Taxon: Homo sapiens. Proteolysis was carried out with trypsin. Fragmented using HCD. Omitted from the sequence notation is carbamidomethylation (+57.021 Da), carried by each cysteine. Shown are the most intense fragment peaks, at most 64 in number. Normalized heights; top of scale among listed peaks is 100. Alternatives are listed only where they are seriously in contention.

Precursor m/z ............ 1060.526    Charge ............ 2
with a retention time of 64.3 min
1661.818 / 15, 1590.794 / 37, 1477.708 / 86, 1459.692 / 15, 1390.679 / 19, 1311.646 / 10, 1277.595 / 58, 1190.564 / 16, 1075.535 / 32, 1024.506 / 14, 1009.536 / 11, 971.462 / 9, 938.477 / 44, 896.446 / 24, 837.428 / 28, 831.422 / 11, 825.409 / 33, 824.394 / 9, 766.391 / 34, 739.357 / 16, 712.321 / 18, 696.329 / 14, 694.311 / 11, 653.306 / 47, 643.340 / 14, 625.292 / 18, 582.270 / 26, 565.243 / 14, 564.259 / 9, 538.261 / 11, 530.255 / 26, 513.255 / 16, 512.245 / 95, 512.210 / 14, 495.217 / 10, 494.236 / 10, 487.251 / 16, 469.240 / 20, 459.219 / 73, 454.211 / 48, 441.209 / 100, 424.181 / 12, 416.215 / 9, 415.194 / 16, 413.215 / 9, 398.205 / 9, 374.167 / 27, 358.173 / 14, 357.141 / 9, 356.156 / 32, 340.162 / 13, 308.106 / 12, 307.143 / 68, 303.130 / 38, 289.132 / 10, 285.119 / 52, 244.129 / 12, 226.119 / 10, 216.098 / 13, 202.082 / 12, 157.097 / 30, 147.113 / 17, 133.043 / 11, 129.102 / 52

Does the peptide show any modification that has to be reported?
Yes, it is modified: carbamylation on the N-terminus.

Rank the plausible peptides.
{"(carb)-ISNTAISISDHTALAQFCK": "confident"}

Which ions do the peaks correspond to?
129.102 → a1
133.043 → immonium C(cam)
147.113 → y1
157.097 → b1
202.082 → int SN
216.098 → int NT
226.119 → b2-H2O
244.129 → b2
285.119 → int SNT-H2O
289.132 → y2-H2O
303.130 → int SNT
307.143 → y2
308.106 → int FC
340.162 → b3-H2O
358.173 → b3
374.167 → int SNTA
441.209 → b4-H2O
454.211 → y3
459.219 → b4
512.245 → b5-H2O
530.255 → b5
564.259 → y4-H2O
565.243 → y4-NH3
582.270 → y4
643.340 → b6
653.306 → y5
739.357 → y13(2+)
766.391 → y6
825.409 → b16-NH3(2+)
831.422 → y15(2+)
837.428 → y7
938.477 → y8
1075.535 → y9
1190.564 → y10
1277.595 → y11
1390.679 → y12
1459.692 → y13-H2O
1477.708 → y13
1590.794 → y14
1661.818 → y15

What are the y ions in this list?
y1, y2, y3, y4, y5, y6, y7, y8, y9, y10, y11, y12, y13, y14 and y15.

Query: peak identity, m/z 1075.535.
At m/z 1075.535 the ion is y9, which denotes the last 9 residues (HTALAQFCK), charge 1+.

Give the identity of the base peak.
The peak at m/z 441.209 is b4-H2O: the first 4 residues (ISNT), charge 1+ after loss of water.